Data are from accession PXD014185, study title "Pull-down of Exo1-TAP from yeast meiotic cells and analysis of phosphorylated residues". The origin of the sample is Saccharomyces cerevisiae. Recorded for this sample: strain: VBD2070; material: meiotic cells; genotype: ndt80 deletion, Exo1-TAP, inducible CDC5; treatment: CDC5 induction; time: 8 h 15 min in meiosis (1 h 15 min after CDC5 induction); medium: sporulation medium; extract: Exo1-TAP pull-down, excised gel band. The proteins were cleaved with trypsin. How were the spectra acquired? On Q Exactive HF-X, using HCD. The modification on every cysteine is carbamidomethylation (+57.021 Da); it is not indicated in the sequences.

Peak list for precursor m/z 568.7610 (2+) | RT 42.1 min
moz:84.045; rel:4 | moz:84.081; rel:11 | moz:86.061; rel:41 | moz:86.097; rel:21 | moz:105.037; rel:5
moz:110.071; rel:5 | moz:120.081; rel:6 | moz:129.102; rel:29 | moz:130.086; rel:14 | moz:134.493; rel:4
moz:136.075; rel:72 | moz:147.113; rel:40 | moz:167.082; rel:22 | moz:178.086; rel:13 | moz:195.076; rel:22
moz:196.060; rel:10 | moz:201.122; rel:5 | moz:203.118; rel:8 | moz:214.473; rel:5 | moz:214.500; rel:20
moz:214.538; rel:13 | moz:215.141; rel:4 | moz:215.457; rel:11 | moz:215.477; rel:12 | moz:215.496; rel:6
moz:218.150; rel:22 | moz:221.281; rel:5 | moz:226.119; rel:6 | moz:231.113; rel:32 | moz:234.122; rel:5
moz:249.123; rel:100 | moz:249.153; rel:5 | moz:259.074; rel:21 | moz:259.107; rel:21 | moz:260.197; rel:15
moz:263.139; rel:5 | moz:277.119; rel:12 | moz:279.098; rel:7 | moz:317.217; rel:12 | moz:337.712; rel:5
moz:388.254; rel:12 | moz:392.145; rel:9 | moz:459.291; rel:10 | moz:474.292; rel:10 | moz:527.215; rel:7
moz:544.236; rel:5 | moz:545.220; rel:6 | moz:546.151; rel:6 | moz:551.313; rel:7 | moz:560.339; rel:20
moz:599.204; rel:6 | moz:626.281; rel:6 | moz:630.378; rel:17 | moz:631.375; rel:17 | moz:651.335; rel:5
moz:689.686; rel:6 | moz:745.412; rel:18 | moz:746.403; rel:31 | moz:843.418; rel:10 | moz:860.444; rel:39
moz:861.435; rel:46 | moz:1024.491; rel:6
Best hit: EM(+15.99)DDGVDVLK
Confidence: 99%
Elemental formula: C46H77N11O20S
Calculated monoisotopic mass: 1135.5067 Da
Error: +0.7 ppm
Share of listed intensity explained: 26%
Measured neutral mass: 1135.507 Da
Residues whose order the peaks leave open: E1-M2, G5-V6, D7-V8
Matched peaks:
84.045 imm(E-H2O)
84.081 imm(K-NH3)
86.097 imm(L/I)
129.102 y1-H2O
130.086 y1-NH3
147.113 y1
259.074 b2-H2O
260.197 y2
474.292 y4
546.151 b5-H2O
630.378 y6
745.412 y7
843.418 y8-NH3
860.444 y8